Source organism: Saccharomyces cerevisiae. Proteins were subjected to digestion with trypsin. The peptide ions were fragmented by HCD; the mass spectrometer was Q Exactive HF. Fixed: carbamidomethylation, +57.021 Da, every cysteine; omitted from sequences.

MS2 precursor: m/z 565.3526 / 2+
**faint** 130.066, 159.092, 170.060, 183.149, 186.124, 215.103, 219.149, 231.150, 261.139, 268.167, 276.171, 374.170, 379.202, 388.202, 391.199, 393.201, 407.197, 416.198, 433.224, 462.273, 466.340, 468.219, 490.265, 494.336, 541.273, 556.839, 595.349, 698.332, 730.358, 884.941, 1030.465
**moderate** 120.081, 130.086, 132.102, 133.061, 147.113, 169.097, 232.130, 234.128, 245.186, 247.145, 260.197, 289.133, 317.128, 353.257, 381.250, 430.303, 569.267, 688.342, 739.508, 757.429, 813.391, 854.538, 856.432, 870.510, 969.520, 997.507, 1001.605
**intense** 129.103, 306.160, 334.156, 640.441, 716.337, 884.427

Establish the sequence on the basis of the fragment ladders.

The precursor at m/z 565.3526, charge 2+, has a neutral mass of 1128.691 Da.

y fragments, read from the C-terminus, starting with one water and one proton (19.018):
y1 147.113: +128.095 = K
y2 260.197: +113.084 = L/I
y4 430.303: +170.106 = a gap (could be A + V, or G + L/I, in either order)
y6 640.441: +210.138 = a gap (could be L/I + P, in either order)
y7 739.508: +99.067 = V
y8 854.538: +115.030 = possibly D
y9 1001.605: +147.067 = F
Delta mass, final y ion to intact peptide (MH+): 128.09 = K

b series, reading in from the N-terminus, initial value a proton (1.007):
b2 276.171: +275.164 = a gap (could be F + K, in either order)
b3 391.199: +115.028 = possibly D
b4 490.265: +99.066 = V
b? 757.429: +267.164 = unidentified residues
b? 870.510: +113.081 = L/I
Last b ion to whole peptide (MH+, less water): 241.18 = a gap (could be K + L/I, in either order)

Between the cleavages of b 757.429 and y 430.303, by the precursor mass: 57.03 = G

Partial sequence: KF[115.028]V[210.138]GLLK. L = Leu or Ile.

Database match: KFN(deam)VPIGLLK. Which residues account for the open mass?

The gap of 115.028 is N(deam), calculated 115.027.
The gap of 210.138 is PI, calculated 210.137.
The peptide's calculated mass is 1128.691 Da.

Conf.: high
Peaks accounted for: imm. F at 120.081, y1-H2O at 129.103, y1-NH3 at 130.086, y1 at 147.113, y2 at 260.197, PIG internal at 268.167, b2 at 276.171, b3-NH3 at 374.170, PIGL internal at 381.250, b3 at 391.199, y4 at 430.303, a4 at 462.273, b4 at 490.265, PIGLL internal at 494.336, prec-NH3^2 at 556.839, y6 at 640.441, y7 at 739.508, b7 at 757.429, y8 at 854.538, b8 at 870.510, y9 at 1001.605